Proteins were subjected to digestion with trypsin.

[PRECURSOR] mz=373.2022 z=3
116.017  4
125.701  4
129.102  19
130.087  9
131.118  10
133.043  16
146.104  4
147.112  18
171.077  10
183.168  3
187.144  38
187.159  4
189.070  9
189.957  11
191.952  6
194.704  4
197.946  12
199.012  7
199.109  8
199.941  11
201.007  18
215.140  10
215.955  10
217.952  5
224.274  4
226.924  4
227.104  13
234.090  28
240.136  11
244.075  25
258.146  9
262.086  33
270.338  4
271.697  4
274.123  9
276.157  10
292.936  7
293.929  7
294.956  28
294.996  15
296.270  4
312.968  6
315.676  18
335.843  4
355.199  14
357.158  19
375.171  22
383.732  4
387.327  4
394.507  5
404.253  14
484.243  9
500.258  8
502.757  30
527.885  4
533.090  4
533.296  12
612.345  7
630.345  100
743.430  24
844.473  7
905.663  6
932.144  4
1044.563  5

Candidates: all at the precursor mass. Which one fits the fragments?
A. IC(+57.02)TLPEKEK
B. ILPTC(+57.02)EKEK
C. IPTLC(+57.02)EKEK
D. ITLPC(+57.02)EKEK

Answer: A
A count of matched b and y ions gives 11 for A, 5 for B, 5 for C and 6 for D.

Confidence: confident
Peak assignments:
y1-H2O 129.102
y1-NH3 130.087
C(cam) immonium 133.043
y1 147.112
y2-H2O 258.146
b2 274.123
y2 276.157
y5^2 315.676
int(PEK) 355.199
b3-H2O 357.158
b3 375.171
y3 404.253
int(PEKE) 484.243
y8^2 502.757
y4 533.296
y5-H2O 612.345
y5 630.345
y6 743.430
y7 844.473